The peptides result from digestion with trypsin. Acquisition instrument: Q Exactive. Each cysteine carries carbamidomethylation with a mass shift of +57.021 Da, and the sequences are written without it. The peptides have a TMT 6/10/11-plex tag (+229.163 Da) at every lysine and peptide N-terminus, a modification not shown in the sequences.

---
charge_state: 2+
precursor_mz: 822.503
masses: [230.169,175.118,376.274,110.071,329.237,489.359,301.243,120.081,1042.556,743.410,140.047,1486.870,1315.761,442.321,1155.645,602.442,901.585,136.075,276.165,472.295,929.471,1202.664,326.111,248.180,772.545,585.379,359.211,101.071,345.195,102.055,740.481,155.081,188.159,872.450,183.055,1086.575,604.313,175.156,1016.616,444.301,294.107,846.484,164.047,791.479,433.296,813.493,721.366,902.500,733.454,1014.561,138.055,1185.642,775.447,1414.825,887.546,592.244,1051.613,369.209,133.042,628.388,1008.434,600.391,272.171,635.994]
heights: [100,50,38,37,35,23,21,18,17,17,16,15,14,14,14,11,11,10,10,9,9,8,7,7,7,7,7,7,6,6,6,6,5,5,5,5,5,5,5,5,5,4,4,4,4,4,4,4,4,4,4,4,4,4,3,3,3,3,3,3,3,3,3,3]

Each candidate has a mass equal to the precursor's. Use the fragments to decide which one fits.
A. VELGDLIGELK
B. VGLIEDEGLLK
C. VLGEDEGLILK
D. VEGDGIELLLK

VLGEDEGLILK, labeled C.

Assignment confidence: 99%
Assignments: 230.169 tag ion | 376.274 y1 | 329.237 b1 | 489.359 y2 | 301.243 a1 | 1042.556 b8 | 743.410 b5 | 1315.761 y10 | 442.321 b2 | 1155.645 b9 | 602.442 y3 | 901.585 y6 | 929.471 b7 | 1202.664 y9 | 772.545 y5 | 102.055 immonium E | 872.450 b6 | 1016.616 y7 | 813.493 precursor-18(2+) | 1014.561 a8 | 1185.642 y9-17 | 628.388 b4 | 600.391 a4